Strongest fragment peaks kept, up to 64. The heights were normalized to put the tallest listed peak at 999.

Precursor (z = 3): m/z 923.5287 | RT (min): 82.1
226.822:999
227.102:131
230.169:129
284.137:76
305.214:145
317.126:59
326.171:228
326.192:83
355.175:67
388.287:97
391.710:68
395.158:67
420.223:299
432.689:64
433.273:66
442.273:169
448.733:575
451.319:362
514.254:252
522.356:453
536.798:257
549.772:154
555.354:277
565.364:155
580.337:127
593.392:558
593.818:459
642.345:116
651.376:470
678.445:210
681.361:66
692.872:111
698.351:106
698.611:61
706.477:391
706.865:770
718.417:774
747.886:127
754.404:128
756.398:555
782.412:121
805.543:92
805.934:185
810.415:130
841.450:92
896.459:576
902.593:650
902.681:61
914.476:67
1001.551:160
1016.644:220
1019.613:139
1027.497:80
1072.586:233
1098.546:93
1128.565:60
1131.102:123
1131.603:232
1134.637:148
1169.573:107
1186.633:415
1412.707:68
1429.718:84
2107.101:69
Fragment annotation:
451.319	y1+
522.356	y2+
593.392	y3+
706.477	y4+
805.543	y5+
902.593	y6+
1016.644	y7+
442.273	b1+
555.354	b2+
718.417	b3+
1001.551	b5+
1072.586	b6+
536.798	b6++
1186.633	b7+
593.818	b7++
642.345	b8++
706.865	b9++
756.398	b10++
805.934	b11++
841.450	b12++
698.351	b9-NH3++
747.886	b10-NH3++
227.102	int. PE
284.137	int. PW
326.171	int. PEV
355.175	int. PWA
305.214	tag ion
Plausible peptides: {"[TMTpro]-HLYPWANPEVVAANPVIAAK[TMTpro]": "99%"}
Elemental formula: C118[13C]14H204N28[15N]4O32
Monoisotopic mass: 2767.5671 Da
Share of listed intensity explained: 56%
Bonds covered: 18 of 19
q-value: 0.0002
Protein match: Putative molybdopterin oxidoreductase (Bd1612, Q6MML5)
Protein positions: 110-129
Order taken from the database: P4-W5

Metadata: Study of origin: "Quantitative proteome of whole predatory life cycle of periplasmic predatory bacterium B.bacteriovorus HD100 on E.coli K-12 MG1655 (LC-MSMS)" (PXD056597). The sample derives from Bdellovibrio bacteriovorus HD100. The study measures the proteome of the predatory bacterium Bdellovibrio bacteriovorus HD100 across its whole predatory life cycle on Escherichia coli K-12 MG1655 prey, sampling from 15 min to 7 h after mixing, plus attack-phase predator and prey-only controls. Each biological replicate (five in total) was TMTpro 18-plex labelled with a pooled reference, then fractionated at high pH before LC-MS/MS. Sample conditions: strain: HD100 and K-12 MG1655; material: cell pellet; genotype: wild type; medium: Ca/HEPES buffer. Digestion protease: trypsin. These spectra were measured on Orbitrap Fusion Lumos.